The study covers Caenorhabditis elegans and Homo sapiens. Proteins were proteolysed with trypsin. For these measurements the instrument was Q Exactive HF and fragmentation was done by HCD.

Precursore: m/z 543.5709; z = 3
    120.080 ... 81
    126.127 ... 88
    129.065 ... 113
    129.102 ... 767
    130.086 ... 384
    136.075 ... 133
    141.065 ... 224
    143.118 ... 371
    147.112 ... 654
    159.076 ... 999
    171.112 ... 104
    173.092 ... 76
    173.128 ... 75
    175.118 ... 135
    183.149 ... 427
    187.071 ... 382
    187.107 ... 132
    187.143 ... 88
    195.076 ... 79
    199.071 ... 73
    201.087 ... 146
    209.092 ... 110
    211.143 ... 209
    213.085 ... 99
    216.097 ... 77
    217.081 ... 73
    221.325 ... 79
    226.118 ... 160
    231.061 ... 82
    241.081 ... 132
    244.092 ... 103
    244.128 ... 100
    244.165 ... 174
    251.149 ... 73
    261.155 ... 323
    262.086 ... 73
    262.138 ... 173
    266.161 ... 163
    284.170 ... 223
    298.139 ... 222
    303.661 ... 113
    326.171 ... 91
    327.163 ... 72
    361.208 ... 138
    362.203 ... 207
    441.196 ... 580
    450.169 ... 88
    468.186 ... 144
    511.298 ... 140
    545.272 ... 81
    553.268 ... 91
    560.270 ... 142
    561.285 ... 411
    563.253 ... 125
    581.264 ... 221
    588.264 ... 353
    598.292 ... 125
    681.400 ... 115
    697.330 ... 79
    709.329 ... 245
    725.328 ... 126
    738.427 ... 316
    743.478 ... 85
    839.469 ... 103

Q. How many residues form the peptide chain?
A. Residues: 15.

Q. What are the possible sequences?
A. DAEEDDDTGGINLHK - 99%

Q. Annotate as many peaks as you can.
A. y1+ 147.112 | y2+ 284.170 | y4+ 511.298 | y6+ 681.400 | y7+ 738.427 | y8+ 839.469 | b2+ 187.071 | y1-H2O+ 129.102 | y1-NH3+ 130.086 | y2-H2O+ 266.161 | y7-NH3++ 361.208 | a2+ 159.076 | int. TGG 216.097

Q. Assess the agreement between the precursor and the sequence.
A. Referenced to the computed m/z of 543.5727, the error is -3.3 ppm.

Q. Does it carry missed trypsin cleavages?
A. None were missed.

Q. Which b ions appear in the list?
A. b2.

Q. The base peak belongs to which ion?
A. The ion a2+ gives the peak at m/z 159.076; it corresponds to the first 2 residues (DA), charge 1+, minus CO.